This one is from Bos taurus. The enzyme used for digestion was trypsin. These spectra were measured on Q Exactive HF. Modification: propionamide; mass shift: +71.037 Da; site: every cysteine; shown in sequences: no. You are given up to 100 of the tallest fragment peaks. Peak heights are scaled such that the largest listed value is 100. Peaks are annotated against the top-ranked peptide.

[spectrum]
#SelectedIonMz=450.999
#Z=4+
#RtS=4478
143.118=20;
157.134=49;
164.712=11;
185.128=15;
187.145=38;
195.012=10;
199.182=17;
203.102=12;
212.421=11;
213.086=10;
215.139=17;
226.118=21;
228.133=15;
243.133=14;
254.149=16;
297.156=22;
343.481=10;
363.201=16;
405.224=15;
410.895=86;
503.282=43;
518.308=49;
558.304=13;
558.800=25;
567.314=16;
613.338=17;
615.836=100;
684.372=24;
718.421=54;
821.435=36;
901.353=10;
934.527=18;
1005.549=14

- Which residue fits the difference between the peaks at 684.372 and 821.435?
  Gap: 137.063 | Match: histidine (H) | Residue mass: 137.059

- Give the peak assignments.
  363.201,y3 +TSR
613.338,y5 +HL
684.372,y6 +A
821.435,y7 +H
934.527,y8 +L
1005.549,y9 +A
503.282,y9^2+
567.314,y10^2+ +Q
615.836,y11^2+ +P
410.895,y11^3+
228.133,b3 +GGL
558.304,y10-H2O^2+
558.800,y10-NH3^2+
157.134,int(AL-CO)
185.128,int(AL)
187.145,int(TL-CO)
215.139,int(TL)
226.118,int(PQ)
243.133,int(LE)
297.156,int(PQA)

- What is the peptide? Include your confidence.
  GGLETLPQALHAHLTSR
Reliability: 99%

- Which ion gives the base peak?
  The ion y11^2+ accounts for m/z 615.836: the last 11 residues (PQALHAHLTSR), charge 2+.

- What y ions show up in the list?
  y3, y5, y6, y7, y8, y9, y10 and y11.

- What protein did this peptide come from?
  Protoporphyrinogen oxidase (PPOX, P56602), residues 231 to 247.